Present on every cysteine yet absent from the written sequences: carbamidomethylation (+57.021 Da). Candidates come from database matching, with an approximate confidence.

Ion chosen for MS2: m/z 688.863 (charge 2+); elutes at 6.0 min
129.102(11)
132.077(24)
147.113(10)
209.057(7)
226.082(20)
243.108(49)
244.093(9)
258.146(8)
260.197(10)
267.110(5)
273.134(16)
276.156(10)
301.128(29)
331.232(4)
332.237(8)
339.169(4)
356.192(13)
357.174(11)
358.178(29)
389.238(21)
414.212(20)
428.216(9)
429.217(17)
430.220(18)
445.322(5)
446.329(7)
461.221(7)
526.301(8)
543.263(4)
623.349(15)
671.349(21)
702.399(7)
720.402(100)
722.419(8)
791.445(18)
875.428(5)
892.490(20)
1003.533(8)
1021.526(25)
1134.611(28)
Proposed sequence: NQLETAPPHELK [99%]
Monoisotopic mass: 1375.7096 Da
Bonds covered: 10 of 11
Neutral mass: 1375.711 Da
Matched peaks:
ion	m/z
y6	720.402
b2	243.108
y10	1134.611
y9	1021.526
y3	389.238
y8	892.490
b2-NH3	226.082
y7	791.445
y5	623.349
b3	356.192
y1-H2O	129.102
y2	260.197
y1	147.113
y4	526.301
y9-H2O	1003.533
y6-H2O	702.399
internal HE	267.110
b3-NH3	339.169

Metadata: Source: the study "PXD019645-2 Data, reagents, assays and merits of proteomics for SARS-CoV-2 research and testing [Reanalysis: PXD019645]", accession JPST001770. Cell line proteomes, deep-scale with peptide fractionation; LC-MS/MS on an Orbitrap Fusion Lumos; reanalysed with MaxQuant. The protease used was trypsin. Instrument: Orbitrap Fusion Lumos.